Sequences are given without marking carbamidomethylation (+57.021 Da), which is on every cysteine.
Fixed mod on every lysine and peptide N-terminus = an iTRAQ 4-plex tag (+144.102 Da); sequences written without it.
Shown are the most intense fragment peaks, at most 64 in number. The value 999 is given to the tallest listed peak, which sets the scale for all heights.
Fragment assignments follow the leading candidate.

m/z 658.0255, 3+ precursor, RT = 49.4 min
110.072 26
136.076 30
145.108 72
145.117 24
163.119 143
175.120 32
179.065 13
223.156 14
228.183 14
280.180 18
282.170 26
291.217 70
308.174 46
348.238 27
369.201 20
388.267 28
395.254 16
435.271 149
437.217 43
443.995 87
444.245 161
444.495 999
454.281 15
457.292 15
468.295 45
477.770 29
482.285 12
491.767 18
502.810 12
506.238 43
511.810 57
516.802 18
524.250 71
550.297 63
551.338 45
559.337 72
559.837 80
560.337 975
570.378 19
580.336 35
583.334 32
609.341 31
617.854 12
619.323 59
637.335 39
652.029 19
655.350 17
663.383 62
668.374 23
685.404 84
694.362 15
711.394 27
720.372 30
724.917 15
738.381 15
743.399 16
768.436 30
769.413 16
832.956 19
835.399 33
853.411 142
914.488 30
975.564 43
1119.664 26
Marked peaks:
- 291.217: y1
- 348.238: y2
- 435.271: y3
- 550.297: y4
- 663.383: y5
- 468.295: y6++
- 511.810: y7++
- 1119.664: y8
- 560.337: y8++
- 617.854: y9++
- 668.374: y10++
- 724.917: y11++
- 768.436: y12++
- 832.956: y13++
- 308.174: b1
- 437.217: b2
- 524.250: b3
- 637.335: b4
- 738.381: b5
- 853.411: b6
- 655.350: b9++
- 769.413: b11++
- 502.810: y7-H2O++
- 609.341: y9-NH3++
- 506.238: b3-H2O
- 619.323: b4-H2O
- 720.372: b5-H2O
- 835.399: b6-H2O
- 280.180: a1
- 652.029: prec-H2O+++
- 457.292: int(PSK)
- 570.378: int(PSKL)
- 685.404: int(PSKLD)
- 136.076: imm Y
Matches:
  YESLTDPSKLDSGK, secure, 99%
PTMs: only the fixed ones
Formula: C78[13C]9H142N19[15N]3O29
Monoisotopic mass: 1971.0526 Da
Mass error: +1.0 ppm
Matched intensity: 52%
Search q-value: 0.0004

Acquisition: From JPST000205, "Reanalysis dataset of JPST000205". The sample derives from Homo sapiens. Conditions of this sample: strain: HCT116; material: cells; health: colorectal cancer; itraq mix: metastatic clone (116, 117) vs non-metastatic parent clone (114, 115). Proteolysis was carried out with trypsin. Instrument of acquisition: LTQ Orbitrap Velos.